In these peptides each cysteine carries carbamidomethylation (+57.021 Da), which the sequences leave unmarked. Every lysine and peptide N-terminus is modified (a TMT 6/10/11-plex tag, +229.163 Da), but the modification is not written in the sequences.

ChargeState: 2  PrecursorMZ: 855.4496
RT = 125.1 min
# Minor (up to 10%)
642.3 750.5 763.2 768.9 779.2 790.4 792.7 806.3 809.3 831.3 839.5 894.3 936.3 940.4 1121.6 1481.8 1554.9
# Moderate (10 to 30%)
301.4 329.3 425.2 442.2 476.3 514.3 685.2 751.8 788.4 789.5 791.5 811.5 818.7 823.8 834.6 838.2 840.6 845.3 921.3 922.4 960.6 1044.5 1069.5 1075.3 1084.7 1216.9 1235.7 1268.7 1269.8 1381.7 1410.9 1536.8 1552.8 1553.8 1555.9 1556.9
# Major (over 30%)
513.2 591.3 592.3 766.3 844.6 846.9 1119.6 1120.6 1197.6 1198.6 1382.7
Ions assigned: 301.4 -> a1, 329.3 -> b1, 425.2 -> y4-NH3, 442.2 -> y4, 476.3 -> b2, 513.2 -> y5, 591.3 -> b3, 592.3 -> b3 M+1, 642.3 -> y6, 846.9 -> p-H2O²⁺, 921.3 -> b6, 1119.6 -> y10, 1197.6 -> b8, 1268.7 -> b9, 1381.7 -> y12
Shortlist:
* VFDCGLFEAPAVR (99%)
Error: +2.2 ppm
Matched intensity: 34%
Cleavages seen: 7 of 12
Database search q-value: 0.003
Protein match: Pollen coat oleosin-glycine rich protein (PAPYR_2885, A0ABQ8USG3)
Protein positions: 410-422
Termini: one end was not made by the enzyme

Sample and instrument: Sample organism: Paratrimastix pyriformis. Sample conditions: material: cells; tmt channels: differential centrifugation subcellular fractions (LOPIT). Proteins were subjected to digestion with trypsin. Spectra from Orbitrap Fusion, fragmentation method CID. Low-resolution MS/MS; allow 0.5 m/z on fragment masses.